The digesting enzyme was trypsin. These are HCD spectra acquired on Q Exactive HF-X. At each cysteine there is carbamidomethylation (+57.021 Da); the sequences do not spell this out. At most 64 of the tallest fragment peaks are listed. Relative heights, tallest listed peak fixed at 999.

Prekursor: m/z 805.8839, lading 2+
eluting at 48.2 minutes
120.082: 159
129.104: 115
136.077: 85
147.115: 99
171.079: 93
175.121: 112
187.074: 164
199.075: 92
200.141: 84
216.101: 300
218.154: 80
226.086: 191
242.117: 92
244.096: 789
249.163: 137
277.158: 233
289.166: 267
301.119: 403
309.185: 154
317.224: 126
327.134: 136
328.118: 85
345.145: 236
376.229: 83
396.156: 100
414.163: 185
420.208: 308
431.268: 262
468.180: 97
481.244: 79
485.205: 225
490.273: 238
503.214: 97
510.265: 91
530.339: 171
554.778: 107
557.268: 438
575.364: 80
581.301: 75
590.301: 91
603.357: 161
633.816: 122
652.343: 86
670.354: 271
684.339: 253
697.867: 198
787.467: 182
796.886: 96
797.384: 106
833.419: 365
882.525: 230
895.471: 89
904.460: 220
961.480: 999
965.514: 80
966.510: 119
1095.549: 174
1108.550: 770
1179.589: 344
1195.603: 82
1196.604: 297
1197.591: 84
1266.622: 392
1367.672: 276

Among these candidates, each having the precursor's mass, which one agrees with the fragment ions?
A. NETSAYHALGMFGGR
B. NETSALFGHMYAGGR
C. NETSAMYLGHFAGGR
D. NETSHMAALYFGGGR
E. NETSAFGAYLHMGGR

The peptide is NETSAFGAYLHMGGR (E).

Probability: 0.99
Identified fragments:
* 175.121 = y1 +R
* 289.166 = y3 +GG
* 420.208 = y4 +M
* 557.268 = y5 +H
* 670.354 = y6 +L
* 833.419 = y7 +Y
* 904.460 = y8 +A
* 961.480 = y9 +G
* 481.244 = y9^2+
* 1108.550 = y10 +F
* 554.778 = y10^2+
* 1179.589 = y11 +A
* 590.301 = y11^2+
* 1266.622 = y12 +S
* 633.816 = y12^2+
* 1367.672 = y13 +T
* 684.339 = y13^2+
* 244.096 = b2 +NE
* 345.145 = b3 +T
* 503.214 = b5 +SA
* 226.086 = b2-18
* 327.134 = b3-18
* 328.118 = b3-17
* 485.205 = b5-18
* 216.101 = a2
* 249.163 = internal YL-28
* 277.158 = internal YL
* 120.082 = immonium F
* 136.077 = immonium Y
Likely interfering peptide: DANLTEAEIAAYEAK/2 at m/z 804.90, with y1 147.115, b2 187.074, y2 218.154, b3 301.119, y4 510.265, y5 581.301, y6 652.343, y11 1195.603